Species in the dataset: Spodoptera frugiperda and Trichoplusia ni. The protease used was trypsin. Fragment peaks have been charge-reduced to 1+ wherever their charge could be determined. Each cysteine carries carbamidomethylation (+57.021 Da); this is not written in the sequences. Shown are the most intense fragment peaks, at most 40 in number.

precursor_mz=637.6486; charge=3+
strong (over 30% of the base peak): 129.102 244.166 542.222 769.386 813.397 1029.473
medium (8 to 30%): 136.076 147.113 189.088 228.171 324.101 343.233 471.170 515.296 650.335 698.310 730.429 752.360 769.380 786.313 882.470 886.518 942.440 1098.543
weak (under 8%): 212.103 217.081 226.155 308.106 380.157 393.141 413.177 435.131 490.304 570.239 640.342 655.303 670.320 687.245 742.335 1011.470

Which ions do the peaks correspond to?
y1-H2O 129.102; Imm-Y 136.076; y1 147.113; int SE-CO 189.088; int PN 212.103; int SE 217.081; y2-H2O 226.155; b2 228.171; y2 244.166; int CF 308.106; int YC 324.101; y3 343.233; int PNSN 413.177; int YCF 471.170; y4 490.304; int PNSNE 542.222; int YCFV 570.239; b6 640.342; y5 650.335; int PNSNEI 655.303; b7-NH3 752.360; b7 769.386; y6 813.397; b8 882.470; y7 942.440; y8-H2O 1011.470; y8 1029.473; b10 1098.543

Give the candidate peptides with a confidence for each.
VKPNSNEISEYCFVPK
How sure: 99%

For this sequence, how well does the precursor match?
Theory gives m/z 637.6487; the error is then -0.2 ppm.

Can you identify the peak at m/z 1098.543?
The signal at m/z 1098.543 corresponds to b10, namely the first 10 residues (VKPNSNEISE), charge 1+.

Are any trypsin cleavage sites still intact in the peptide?
No missed sites.